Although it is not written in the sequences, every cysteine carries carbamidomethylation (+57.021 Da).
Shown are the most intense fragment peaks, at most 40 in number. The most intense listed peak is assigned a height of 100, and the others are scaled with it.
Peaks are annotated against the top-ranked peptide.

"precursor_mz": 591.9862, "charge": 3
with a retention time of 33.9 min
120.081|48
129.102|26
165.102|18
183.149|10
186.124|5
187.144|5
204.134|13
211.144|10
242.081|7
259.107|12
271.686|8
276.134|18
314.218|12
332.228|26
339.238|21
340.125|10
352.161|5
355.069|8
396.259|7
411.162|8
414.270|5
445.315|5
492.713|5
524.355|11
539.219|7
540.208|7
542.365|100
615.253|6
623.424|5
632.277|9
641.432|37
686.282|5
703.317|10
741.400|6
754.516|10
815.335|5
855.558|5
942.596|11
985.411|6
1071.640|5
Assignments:
  204.134 y2
  332.228 y3
  445.315 y4
  542.365 y5
  271.686 y5^2+
  641.432 y6
  754.516 y7
  855.558 y8
  942.596 y9
  1071.640 y10
  276.134 b2
  632.277 b5
  703.317 b6
  129.102 y1-H2O
  186.124 y2-H2O
  314.218 y3-H2O
  741.400 y14-NH3^2+
  259.107 b2-NH3
  615.253 b5-NH3
  686.282 b6-NH3
  815.335 b7-NH3
  183.149 int PI-CO
  211.144 int PI
  339.238 int PIK
  396.259 int PIKG
  120.081 imm(F)
Possible peptides:
  FQQNNAESTIVPIKGK - 99%
Modifications: none
Formula: C78H128N22O25
Theoretical neutral mass: 1772.9421 Da
Intensity explained: 80%
Bond coverage: 11 of 15
Source protein: Low-density lipoprotein receptor class A domain-containing protein 4 (LDLRAD4, O15165)
Location: 283-298
Organism: Homo sapiens
Precursor neutral mass: 1772.937 Da
Order not shown by the fragments: F1-Q2, Q3-N5, G15-K16

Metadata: Source species: Homo sapiens. MS2 fragmentation method: HCD.